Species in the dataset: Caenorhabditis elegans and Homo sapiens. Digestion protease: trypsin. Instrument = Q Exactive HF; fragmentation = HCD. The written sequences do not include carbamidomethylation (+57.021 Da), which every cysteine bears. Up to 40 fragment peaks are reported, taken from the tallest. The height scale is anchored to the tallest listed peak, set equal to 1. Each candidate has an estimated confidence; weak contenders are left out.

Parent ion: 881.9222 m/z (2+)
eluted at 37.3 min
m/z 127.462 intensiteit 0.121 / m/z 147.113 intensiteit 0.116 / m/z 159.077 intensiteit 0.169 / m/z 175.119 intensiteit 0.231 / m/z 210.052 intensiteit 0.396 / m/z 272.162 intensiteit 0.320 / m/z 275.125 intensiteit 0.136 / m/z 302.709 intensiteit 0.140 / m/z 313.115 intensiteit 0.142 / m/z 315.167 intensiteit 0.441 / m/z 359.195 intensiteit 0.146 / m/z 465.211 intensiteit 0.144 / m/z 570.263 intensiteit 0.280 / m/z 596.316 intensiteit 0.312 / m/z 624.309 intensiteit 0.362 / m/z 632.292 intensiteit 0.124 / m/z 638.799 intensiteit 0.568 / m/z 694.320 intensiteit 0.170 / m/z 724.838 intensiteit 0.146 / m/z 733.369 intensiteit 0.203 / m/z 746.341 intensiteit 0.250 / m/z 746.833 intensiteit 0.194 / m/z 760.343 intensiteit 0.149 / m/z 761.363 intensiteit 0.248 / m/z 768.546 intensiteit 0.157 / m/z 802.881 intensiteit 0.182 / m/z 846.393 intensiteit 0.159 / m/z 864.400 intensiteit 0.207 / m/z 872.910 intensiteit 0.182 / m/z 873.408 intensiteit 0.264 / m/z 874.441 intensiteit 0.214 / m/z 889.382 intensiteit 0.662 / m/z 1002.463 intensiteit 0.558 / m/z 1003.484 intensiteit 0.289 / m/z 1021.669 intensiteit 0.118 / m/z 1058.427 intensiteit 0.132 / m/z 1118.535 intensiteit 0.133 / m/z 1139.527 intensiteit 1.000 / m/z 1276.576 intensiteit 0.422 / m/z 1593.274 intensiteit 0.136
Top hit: SAISQHHIEQ[Deamidated]CRPQA (prob. 80%) / SAISQHHIEQCRPQ[Deamidated]A (prob. 5%)
These differ only in where the modification sits.
Species: Caenorhabditis elegans; Observed mass: 1761.830 Da
What each peak is for the leading candidate: {"159.077": "b2", "272.162": "b3", "275.125": "internal HH", "315.167": "y3", "359.195": "b4", "570.263": "y9++", "596.316": "a6", "624.309": "b6", "638.799": "y10++", "694.320": "y11-NH3++", "724.838": "b12++", "733.369": "a7", "746.341": "y12++", "760.343": "y6", "761.363": "b7", "802.881": "y13++", "872.910": "p-H2O++", "873.408": "p-NH3++", "874.441": "b8", "889.382": "y7", "1002.463": "y8", "1003.484": "b9", "1139.527": "y9", "1276.576": "y10"}